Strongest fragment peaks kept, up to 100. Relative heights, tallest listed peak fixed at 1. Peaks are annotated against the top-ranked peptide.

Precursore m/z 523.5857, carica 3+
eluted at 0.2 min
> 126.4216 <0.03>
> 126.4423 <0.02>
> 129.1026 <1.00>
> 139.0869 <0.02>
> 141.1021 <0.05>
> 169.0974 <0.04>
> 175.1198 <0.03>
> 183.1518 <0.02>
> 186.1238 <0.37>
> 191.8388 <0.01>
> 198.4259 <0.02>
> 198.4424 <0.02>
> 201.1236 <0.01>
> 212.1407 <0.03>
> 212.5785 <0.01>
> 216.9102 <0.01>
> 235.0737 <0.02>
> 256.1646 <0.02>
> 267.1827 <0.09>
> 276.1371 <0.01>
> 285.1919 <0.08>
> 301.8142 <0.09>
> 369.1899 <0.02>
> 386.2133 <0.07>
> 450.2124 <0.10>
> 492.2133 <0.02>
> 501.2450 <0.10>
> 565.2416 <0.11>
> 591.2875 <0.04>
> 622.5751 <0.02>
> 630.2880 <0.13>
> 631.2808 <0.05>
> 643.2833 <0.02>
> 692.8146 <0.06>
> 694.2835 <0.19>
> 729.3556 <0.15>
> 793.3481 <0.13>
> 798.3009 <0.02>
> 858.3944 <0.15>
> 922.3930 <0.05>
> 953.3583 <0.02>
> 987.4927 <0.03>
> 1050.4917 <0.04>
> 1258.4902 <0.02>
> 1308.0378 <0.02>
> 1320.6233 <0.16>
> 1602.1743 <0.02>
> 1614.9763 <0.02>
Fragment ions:
- b2, 186.1238
- y5, 694.2835
- y7-CH4SO, 858.3944
- y6-CH4SO, 729.3556
- y6, 793.3481
- y5-CH4SO, 630.2880
- y4, 565.2416
- y3, 450.2124
- b5-H2O, 501.2450
- b3-H2O, 267.1827
- b3, 285.1919
- y3-CH4SO, 386.2133
- y7, 922.3930
- b2-NH3, 169.0974
- y8, 1050.4917
- y1, 175.1198
- b9-NH3, 987.4927
- int SM[Oxidation]KE, 492.2133
Potential peptides:
1) GKVSM[Oxidation]KEVEDQM[Oxidation]R (0.99)
Mods: oxidation on M5 and oxidation on M12
Molecular formula: C62H109N19O24S2
Calculated mass: 1567.7334 Da
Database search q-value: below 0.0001
Stretches of unproven order: G1-K2, S4-M5, Q11-M12

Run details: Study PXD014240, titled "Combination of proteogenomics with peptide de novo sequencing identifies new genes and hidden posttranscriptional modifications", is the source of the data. The sample comes from Sordaria macrospora. Digestion protease: trypsin.